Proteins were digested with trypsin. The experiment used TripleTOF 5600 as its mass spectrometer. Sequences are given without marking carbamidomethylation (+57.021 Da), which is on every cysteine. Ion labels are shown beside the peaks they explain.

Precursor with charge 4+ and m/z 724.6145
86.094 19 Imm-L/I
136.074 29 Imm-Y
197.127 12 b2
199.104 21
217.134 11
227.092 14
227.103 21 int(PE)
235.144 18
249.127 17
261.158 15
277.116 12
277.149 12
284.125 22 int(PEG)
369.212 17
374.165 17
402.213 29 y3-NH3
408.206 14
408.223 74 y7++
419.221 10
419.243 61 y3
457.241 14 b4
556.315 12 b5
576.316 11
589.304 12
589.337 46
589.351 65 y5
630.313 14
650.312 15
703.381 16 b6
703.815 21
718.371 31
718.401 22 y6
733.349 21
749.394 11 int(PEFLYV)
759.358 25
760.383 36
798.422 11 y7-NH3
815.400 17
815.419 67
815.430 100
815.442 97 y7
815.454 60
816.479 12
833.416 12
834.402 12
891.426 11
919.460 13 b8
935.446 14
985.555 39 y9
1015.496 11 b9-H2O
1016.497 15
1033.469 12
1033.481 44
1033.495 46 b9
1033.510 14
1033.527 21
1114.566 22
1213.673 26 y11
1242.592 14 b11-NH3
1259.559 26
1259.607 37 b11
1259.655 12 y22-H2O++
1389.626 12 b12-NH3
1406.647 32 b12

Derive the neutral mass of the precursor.
The calculation (m/z − 1.00728) × 4 returns 2894.429 Da.

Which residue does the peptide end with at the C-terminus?
Arginine (R)

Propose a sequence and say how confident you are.
1. VPYPVFESNPEFLYVEGLPEGIPFR | secure, 98%